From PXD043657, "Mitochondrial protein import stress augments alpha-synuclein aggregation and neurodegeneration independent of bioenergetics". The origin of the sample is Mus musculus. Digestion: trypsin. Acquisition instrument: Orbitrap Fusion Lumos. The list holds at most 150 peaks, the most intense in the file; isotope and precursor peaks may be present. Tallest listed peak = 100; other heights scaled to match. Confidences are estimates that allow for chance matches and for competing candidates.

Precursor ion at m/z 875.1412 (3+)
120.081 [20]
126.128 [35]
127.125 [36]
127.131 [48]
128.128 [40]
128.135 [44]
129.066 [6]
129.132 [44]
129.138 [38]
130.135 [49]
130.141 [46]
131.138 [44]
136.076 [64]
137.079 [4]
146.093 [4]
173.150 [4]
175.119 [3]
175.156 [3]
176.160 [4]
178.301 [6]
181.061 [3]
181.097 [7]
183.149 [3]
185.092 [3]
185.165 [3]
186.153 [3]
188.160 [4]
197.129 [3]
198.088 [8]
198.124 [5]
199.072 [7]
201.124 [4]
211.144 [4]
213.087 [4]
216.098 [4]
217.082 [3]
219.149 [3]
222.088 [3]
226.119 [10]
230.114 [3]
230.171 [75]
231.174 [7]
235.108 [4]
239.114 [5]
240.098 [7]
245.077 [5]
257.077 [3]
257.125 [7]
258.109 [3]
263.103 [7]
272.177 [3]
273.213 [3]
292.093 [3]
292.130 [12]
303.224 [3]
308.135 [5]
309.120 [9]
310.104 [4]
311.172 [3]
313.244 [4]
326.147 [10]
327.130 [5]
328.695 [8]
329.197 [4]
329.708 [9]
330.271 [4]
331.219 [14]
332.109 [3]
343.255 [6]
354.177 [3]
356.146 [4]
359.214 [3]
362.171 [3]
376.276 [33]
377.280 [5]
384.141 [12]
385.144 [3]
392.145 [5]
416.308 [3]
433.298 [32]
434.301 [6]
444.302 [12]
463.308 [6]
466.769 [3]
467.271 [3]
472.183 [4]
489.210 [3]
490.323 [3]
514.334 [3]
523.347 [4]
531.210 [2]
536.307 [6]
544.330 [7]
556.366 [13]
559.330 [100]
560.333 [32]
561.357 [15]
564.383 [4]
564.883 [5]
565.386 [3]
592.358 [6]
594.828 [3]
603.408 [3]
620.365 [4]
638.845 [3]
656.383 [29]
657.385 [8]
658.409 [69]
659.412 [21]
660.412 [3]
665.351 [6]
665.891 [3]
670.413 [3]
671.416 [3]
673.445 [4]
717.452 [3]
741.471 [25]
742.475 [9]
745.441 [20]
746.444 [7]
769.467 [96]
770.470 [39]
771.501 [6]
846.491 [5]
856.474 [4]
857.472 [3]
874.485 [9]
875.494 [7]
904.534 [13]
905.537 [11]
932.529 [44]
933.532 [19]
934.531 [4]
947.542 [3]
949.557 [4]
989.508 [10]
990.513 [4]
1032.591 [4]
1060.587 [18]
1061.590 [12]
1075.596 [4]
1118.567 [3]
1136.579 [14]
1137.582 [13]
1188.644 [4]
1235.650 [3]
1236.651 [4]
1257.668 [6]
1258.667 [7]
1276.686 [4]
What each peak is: 376.28 -> y1, 433.30 -> y2, 561.36 -> y3, 658.41 -> y4, 329.71 -> y4++, 745.44 -> y5, 989.51 -> y7, 1136.58 -> y8, 1235.65 -> y9, 331.22 -> b1, 444.30 -> b2, 559.33 -> b3, 656.38 -> b4, 769.47 -> b5, 932.53 -> b6, 1060.59 -> b7, 1188.64 -> b8, 544.33 -> y3-NH3, 856.47 -> y6-H2O, 1118.57 -> y8-H2O, 1257.67 -> b9-H2O, 303.22 -> a1, 416.31 -> a2, 741.47 -> a5, 904.53 -> a6, 1032.59 -> a7, 183.15 -> int(PL-CO), 185.09 -> int(SP), 198.09 -> int(QS-H2O), 198.12 -> int(PQ-CO), 199.07 -> int(ES-H2O), 201.12 -> int(SL), 211.14 -> int(PL), 213.09 -> int(DP), 216.10 -> int(QS), 217.08 -> int(ES), 226.12 -> int(PQ), 235.11 -> int(FD-CO), 245.08 -> int(DE), 257.13 -> int(QQ), 263.10 -> int(FD), 292.13 -> int(YQ), 332.11 -> int(DES), 362.17 -> int(VFD), 392.15 -> int(FDE), 120.08 -> F immonium, 136.08 -> Y immonium, 230.17 -> tag ion, 126.13 -> reporter, 127.13 -> reporter, 127.13 -> reporter, 128.13 -> reporter, 128.14 -> reporter, 129.13 -> reporter, 129.14 -> reporter, 130.14 -> reporter, 130.14 -> reporter, 131.14 -> reporter, 137.08 -> Y immonium iso1, 231.17 -> tag ion iso1, 377.28 -> y1 iso1, 434.30 -> y2 iso1, 560.33 -> b3 iso1, 657.39 -> b4 iso1, 659.41 -> y4 iso1, 660.41 -> y4 iso2, 742.48 -> a5 iso1, 746.44 -> y5 iso1, 770.47 -> b5 iso1, 857.47 -> y6-H2O iso1, 905.54 -> a6 iso1, 933.53 -> b6 iso1, 934.53 -> b6 iso2, 990.51 -> y7 iso1, 1061.59 -> b7 iso1, 1137.58 -> y8 iso1, 1236.65 -> y9 iso1, 1258.67 -> b9-H2O iso1
Proposed sequence: (tmt)-TLDPLYQQSLVFDESPQGK(tmt) (99%)
Mods: a TMT 6/10/11-plex tag on the N-terminus and a TMT 6/10/11-plex tag on K19 | Calculated mass: 2622.3947 Da | Error: +2.7 ppm | Bonds covered: 16 of 18 | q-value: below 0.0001 | Taxon: Mus musculus | Order taken from the database: S9-L10, D13-E14